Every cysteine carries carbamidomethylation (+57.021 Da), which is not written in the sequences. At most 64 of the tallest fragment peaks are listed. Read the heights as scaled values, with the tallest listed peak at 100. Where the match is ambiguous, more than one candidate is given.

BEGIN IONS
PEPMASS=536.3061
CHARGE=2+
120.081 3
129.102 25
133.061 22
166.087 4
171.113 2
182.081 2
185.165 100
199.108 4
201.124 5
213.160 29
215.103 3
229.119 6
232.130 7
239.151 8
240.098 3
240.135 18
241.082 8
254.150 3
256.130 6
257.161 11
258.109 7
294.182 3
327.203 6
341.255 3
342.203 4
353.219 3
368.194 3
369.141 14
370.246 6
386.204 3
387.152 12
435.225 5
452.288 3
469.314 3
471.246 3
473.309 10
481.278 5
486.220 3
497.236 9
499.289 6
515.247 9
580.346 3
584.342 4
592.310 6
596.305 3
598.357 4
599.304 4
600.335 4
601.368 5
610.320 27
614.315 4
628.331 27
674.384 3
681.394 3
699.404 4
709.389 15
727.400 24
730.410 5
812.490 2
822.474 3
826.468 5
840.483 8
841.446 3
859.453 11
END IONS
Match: LVEEQKIVN
Certainty: 99%
Formula: C47H82N12O16; Calculated monoisotopic mass: 1070.5972 Da; Precursor mass error: +0.4 ppm; Matched intensity: 65%; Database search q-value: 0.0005; Protein: Large ribosomal subunit protein eL34 (rpl-34, A3QMC5); Location: 94-102; Species: Caenorhabditis elegans; Order not fixed by the main ion series: L1-V2
Assigned peaks:
mz,ion
185.165,a2
213.160,b2
727.400,b6
133.061,y1
709.389,b6-H2O
369.141,EEQ-H2O internal
387.152,EEQ internal
859.453,y7
257.161,QK internal
473.309,y4
515.247,EEQK internal
840.483,b7
258.109,EQ internal
232.130,y2
327.203,y3-H2O
499.289,EQKI internal
370.246,QKI internal
229.119,VE internal
730.410,y6
201.124,VE-CO internal
601.368,y5
699.404,a6
342.203,b3
584.342,y5-NH3
599.304,b5
822.474,b7-H2O
841.446,y7-H2O
469.314,QKIV internal
386.204,EQK internal
368.194,EQK-H2O internal
486.220,VEEQ internal
240.098,EQ-H2O internal
471.246,b4
341.255,KIV internal
215.103,y2-NH3
812.490,a7

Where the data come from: This one is from Caenorhabditis elegans. The sample: strain: syp-4::ha(ie29); gfp::cosa-1(meIs8); genotype: HA-tagged SYP-4, GFP-tagged COSA-1; material: meiotic nuclei from germline; time: young adult (48 hours after L1); medium: peptone-enriched nematode growth medium with E. coli OP50; treatment: bait: anti-HA antibody (SYP-4::HA); extract: anti-HA immunoprecipitation, in-gel digestion. The sample was digested using chymotrypsin.